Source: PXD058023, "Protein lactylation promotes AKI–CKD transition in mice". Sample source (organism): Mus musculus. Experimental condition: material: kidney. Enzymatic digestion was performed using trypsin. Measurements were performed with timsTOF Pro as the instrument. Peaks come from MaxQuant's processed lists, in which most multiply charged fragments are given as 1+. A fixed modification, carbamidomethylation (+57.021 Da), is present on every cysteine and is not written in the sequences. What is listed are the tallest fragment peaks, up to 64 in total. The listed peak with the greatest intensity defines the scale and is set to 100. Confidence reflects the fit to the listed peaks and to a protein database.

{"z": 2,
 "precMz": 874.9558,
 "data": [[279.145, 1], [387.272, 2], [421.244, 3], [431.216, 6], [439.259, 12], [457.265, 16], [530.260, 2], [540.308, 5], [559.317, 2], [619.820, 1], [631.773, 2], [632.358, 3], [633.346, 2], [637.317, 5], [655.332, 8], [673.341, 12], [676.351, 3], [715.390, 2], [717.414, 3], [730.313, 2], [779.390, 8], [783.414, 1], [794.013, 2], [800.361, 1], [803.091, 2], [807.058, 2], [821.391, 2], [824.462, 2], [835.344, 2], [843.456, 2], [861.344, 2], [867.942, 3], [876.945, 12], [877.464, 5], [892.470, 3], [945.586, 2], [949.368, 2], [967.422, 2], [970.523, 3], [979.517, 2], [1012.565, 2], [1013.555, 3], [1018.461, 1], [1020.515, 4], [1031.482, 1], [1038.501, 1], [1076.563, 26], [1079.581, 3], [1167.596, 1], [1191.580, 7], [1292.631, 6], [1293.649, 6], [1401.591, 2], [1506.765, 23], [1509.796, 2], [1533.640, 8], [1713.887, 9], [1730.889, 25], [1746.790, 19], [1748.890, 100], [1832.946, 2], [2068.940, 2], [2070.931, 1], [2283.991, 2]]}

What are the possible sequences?
EIK(+86.04)TDPSIM(+15.99)GGMIVR
Probability correct: 0.90

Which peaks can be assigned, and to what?
387.272: y3; 431.216: int(K(+86.04)TD); 439.259: b3-18; 457.265: b3; 530.260: y10-17(2+); 540.308: b4-18; 632.358: y6; 655.332: b5-18; 673.341: b5; 715.390: y7-64; 779.390: y7; 892.470: y8; 970.523: b8; 979.517: y9; 1012.565: y10-64; 1076.563: y10; 1167.596: b11-64; 1191.580: y11; 1292.631: y12; 1506.765: y13; 1748.890: parent

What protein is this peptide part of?
ATP synthase peripheral stalk subunit OSCP, mitochondrial (Atp5po, Q9DB20), residues 174 to 188.

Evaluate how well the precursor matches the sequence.
Theoretical m/z 874.9497; mass error +7.0 ppm.

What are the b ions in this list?
b3, b5 and b8.

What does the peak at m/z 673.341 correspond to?
m/z 673.341 = b5; the first 5 residues (EIKTD), charge 1+.